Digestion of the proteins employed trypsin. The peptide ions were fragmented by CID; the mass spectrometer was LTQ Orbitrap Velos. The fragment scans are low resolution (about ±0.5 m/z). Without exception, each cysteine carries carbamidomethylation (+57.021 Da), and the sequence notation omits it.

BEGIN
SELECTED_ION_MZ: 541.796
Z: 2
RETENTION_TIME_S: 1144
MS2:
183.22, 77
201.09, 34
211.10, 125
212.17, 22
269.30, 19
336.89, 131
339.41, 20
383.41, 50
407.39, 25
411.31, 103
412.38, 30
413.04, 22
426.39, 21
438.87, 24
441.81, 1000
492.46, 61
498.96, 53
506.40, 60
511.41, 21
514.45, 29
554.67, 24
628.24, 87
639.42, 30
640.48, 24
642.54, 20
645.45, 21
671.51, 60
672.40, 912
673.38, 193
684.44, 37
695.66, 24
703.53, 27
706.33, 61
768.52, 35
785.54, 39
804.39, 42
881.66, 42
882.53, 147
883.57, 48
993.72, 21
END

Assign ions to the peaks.
183.22 b2-H2O; 201.09 b2; 336.89 y5^2; 383.41 a4; 411.31 b4; 412.38 b4 13C; 441.81 y7^2; 672.40 y5; 673.38 y5 13C; 768.52 y6-NH3; 785.54 y6; 882.53 y7; 883.57 y7 13C

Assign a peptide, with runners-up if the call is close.
SLPLTEEQR(+10)
Conf.: probable, 85%
Could also be: none